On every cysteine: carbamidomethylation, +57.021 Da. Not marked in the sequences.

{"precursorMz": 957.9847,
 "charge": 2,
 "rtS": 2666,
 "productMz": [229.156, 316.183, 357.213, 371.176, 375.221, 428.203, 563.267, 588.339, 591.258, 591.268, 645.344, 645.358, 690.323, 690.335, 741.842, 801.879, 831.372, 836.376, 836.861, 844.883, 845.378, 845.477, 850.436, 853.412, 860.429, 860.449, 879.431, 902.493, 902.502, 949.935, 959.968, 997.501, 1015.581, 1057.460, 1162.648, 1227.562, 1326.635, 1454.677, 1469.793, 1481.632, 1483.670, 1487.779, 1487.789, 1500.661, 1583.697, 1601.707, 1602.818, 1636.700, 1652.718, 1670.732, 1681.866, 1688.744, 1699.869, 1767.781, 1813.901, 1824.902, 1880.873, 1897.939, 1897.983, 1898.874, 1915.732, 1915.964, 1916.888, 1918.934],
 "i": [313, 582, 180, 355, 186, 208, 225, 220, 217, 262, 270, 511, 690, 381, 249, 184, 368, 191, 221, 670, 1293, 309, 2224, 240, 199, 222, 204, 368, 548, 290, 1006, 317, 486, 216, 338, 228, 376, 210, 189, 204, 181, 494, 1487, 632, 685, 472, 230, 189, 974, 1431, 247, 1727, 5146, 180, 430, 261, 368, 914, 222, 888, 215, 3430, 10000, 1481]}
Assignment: TNPN(deam)PNNFLGTVGNVEVK (high, 99%)
Modified residues: deamidation on N4
Formula: C83H131N23O29
Intensity explained: 27%
Bond coverage: 11 of 17
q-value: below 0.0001
Annotation: 1699.869 [y16], 850.436 [y16^2], 1487.789 [y14], 645.358 [y6], 1015.581 [y10], 1813.901 [y17], 902.493 [y9], 1162.648 [y11], 229.156 [y2-NH3], 845.477 [y8], 1681.866 [y16-H2O], 1602.818 [y15], 588.339 [y5], 1469.793 [y14-H2O], 375.221 [y3], 357.213 [y3-H2O]

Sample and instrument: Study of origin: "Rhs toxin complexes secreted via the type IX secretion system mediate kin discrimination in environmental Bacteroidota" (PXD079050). Species of origin: Chryseobacterium nematophagum. Conditions of this sample: material: culture supernatant (secreted proteins); genotype: wild type; time: overnight culture; extract: TCA precipitation. Digestion was done with trypsin. Data acquired on timsTOF HT.